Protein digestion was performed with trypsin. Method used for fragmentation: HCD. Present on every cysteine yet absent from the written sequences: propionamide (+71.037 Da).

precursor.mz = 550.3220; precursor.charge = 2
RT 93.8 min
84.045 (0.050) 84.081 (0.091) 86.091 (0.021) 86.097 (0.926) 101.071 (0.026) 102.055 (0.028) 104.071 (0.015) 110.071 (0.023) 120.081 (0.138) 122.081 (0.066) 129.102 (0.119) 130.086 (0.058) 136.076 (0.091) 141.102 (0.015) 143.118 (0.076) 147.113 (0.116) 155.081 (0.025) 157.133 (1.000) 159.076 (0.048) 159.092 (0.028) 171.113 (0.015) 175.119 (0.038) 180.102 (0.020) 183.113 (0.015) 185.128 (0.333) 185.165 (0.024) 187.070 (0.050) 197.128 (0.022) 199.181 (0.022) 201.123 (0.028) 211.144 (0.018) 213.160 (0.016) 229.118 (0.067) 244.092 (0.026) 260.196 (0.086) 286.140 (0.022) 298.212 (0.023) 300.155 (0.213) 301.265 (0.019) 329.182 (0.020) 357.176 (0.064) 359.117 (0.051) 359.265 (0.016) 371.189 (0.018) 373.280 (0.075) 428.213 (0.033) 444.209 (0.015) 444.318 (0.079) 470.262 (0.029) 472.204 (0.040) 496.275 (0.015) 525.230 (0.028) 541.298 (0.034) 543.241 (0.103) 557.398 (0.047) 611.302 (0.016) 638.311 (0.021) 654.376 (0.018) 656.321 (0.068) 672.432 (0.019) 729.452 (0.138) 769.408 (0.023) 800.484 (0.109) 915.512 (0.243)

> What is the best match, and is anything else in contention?
ALDAGDIALLK (0.99)

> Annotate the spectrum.
147.113 (y1), 260.196 (y2), 373.280 (y3), 444.318 (y4), 557.398 (y5), 672.432 (y6), 729.452 (y7), 800.484 (y8), 915.512 (y9), 185.128 (b2), 300.155 (b3), 371.189 (b4), 428.213 (b5), 543.241 (b6), 656.321 (b7), 129.102 (y1-H2O), 130.086 (y1-NH3), 525.230 (b6-H2O), 638.311 (b7-H2O), 157.133 (a2), 159.076 (internal DA-CO), 187.070 (internal DA), 201.123 (internal LD-CO), 229.118 (internal LD), 244.092 (internal DAG), 286.140 (internal GDI), 298.212 (internal IAL), 357.176 (internal LDAG), 359.117 (internal DAGD), 84.081 (Imm-K-NH3), 86.097 (Imm-L/I)

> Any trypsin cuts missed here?
No site was missed.

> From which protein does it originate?
AAA+ ATPase domain-containing protein (PANT1444_LOCUS8065, A0A7S0EFJ1, Phaeocystis antarctica), residues 20 to 30.